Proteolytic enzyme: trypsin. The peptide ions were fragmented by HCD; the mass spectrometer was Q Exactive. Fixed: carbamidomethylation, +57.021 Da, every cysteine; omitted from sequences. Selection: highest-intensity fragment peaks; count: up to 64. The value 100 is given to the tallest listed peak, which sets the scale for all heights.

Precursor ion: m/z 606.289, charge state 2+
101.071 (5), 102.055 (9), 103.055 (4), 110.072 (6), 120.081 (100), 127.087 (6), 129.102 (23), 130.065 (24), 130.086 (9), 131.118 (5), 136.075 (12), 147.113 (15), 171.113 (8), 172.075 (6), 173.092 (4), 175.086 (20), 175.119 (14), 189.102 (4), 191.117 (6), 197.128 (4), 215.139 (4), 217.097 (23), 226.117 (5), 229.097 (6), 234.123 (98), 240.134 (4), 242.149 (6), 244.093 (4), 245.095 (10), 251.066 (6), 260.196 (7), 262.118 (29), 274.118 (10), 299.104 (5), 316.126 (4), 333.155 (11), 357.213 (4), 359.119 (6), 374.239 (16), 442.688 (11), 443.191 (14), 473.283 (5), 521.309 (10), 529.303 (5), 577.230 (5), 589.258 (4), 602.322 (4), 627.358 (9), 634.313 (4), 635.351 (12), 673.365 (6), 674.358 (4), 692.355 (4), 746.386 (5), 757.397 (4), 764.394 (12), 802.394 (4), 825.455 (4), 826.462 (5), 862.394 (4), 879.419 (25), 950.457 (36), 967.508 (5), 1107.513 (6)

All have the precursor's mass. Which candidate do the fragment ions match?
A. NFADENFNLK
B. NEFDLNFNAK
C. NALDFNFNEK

Select A (NFADENFNLK).

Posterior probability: 0.99
Matched peaks:
y1 +K: 147.113
y2 +L: 260.196
y3 +N: 374.239
y4 +F: 521.309
y5 +N: 635.351
y6 +E: 764.394
y7 +D: 879.419
y8 +A: 950.457
b2 +NF: 262.118
b3 +A: 333.155
b5 +DE: 577.230
y1-H2O: 129.102
y1-NH3: 130.086
y3-NH3: 357.213
y6-H2O: 746.386
y7-NH3: 862.394
b3-NH3: 316.126
a2: 234.123
int(EN): 244.093
int(DEN): 359.119
imm(E): 102.055
imm(F): 120.081